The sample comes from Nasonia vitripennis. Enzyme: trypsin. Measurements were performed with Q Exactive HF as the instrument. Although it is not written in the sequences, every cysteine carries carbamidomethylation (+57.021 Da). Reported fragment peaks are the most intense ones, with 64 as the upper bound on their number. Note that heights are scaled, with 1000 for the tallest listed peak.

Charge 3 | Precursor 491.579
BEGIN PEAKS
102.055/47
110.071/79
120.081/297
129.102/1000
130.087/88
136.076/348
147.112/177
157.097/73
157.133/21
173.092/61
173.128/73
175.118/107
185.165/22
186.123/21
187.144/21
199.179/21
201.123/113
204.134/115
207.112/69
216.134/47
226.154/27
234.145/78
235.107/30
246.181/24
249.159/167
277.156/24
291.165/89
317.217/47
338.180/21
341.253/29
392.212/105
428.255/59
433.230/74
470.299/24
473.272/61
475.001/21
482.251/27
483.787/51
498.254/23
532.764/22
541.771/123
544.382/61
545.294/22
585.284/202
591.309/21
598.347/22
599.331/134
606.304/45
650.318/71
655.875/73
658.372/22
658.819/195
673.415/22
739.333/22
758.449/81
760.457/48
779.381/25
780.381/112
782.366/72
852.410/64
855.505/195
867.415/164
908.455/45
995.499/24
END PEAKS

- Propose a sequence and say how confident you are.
  GVFSSSSSKVDSTGK, 99%

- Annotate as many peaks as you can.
  120.081,F immonium
129.102,a2
130.087,y1-NH3
147.112,y1
157.097,b2
186.123,y2-H2O
204.134,y2
207.112,internal FS-CO
216.134,internal SK
235.107,internal FS
392.212,y4
498.254,y10^2
532.764,y11-H2O^2
541.771,y11^2
585.284,y12^2
606.304,y6
650.318,y13-NH3^2
658.819,y13^2
739.333,b8
867.415,b9
908.455,y9
995.499,y10
Probable co-eluting peptide: KLVEQNSEVKLGK [z=3] - y3 317.217, b3 341.253, b4 470.299, y5 544.382, y7 760.457